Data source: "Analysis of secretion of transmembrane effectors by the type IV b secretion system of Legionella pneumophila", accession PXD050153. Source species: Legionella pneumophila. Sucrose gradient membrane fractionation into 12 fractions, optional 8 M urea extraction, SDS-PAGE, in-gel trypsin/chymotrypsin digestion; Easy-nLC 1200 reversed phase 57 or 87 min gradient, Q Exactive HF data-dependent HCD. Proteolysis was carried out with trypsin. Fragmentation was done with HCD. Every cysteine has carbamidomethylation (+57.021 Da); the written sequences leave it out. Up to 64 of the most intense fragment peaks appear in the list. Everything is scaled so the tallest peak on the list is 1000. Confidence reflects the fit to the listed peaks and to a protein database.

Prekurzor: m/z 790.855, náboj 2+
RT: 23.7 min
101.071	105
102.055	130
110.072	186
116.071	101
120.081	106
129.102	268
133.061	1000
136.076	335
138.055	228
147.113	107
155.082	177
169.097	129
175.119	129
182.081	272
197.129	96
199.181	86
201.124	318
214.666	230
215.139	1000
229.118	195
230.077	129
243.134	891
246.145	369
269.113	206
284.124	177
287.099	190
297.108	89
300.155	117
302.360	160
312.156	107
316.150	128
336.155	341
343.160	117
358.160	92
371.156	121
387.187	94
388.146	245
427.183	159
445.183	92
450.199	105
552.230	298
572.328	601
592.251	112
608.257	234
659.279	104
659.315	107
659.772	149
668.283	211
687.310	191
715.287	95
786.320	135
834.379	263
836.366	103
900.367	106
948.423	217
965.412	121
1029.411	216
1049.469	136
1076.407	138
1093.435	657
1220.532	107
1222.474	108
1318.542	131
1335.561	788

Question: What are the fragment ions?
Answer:
- 133.061: y1 +N
- 246.145: y2 +I
- 243.134: b2 +LE
- 300.155: b3 +G
- 387.187: b4 +S
- 687.310: b6 +YH
- 834.379: b7 +F
- 948.423: b8 +N
- 1049.469: b9 +T
- 1220.532: b11 +GN
- 1335.561: b12 +D
- 668.283: b12++
- 229.118: y2-NH3
- 343.160: y3-H2O
- 1318.542: b12-NH3
- 659.279: b12-H2O++
- 659.772: b12-NH3++
- 215.139: a2
- 659.315: a6
- 230.077: ND internal
- 287.099: GND internal
- 388.146: TGND internal
- 445.183: GSYH internal
- 102.055: immonium E
- 110.072: immonium H
- 120.081: immonium F
- 136.076: immonium Y

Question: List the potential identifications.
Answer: LEGSYHFNTGNDIN
P(correct): 0.99
Other contenders: n/a

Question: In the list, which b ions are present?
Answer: b2, b3, b4, b6, b7, b8, b9, b11 and b12.

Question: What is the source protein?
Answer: Lpg1974 family pore-forming outer membrane protein (O6C86_12455, A0AAP3HF95), residues 86 to 99 (not unique: other genes encoding it, 14).